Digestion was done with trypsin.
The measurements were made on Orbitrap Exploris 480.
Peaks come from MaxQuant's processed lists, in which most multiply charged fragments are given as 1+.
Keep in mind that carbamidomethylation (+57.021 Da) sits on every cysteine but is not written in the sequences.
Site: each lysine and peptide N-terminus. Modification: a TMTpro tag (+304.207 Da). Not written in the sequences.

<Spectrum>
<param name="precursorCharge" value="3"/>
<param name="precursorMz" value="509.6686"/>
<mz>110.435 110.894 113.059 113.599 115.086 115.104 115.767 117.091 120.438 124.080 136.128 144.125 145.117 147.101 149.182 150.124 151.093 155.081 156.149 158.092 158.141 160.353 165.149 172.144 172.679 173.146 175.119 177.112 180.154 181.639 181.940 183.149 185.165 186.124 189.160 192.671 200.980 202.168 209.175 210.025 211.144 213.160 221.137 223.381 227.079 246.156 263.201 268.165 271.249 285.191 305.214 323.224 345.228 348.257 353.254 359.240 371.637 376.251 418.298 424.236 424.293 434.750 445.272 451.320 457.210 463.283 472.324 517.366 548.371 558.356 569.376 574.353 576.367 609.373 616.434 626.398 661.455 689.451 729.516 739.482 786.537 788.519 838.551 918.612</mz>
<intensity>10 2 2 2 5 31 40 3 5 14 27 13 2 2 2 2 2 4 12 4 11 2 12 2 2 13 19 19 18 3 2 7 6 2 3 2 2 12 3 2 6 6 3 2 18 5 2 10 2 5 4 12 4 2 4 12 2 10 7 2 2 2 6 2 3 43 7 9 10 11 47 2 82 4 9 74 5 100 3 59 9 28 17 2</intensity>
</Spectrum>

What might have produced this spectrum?
ASILVLGPLLAR
Confidence: high
Other possibilities: none close

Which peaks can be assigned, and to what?
175.12  y1
246.16  y2
359.24  y3
472.32  y4
569.38  y5
285.19  y5++
626.40  y6
739.48  y7
838.55  y8
376.25  b1
463.28  b2
576.37  b3
689.45  b4
788.52  b5
158.09  y1-NH3
609.37  y6-NH3
445.27  b2-H2O
558.36  b3-H2O
348.26  a1
548.37  a3
661.46  a4
155.08  internal GP
183.15  internal PL-CO
185.17  internal LV-CO
211.14  internal PL
213.16  internal LV
268.17  internal LGP
305.21  whole tag

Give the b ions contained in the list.
b1, b2, b3, b4 and b5.

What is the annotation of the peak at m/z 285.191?
The annotation at m/z 285.191 is y5++, which stands for the last 5 residues (PLLAR), charge 2+.

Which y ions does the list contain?
y1, y2, y3, y4, y5, y6, y7 and y8.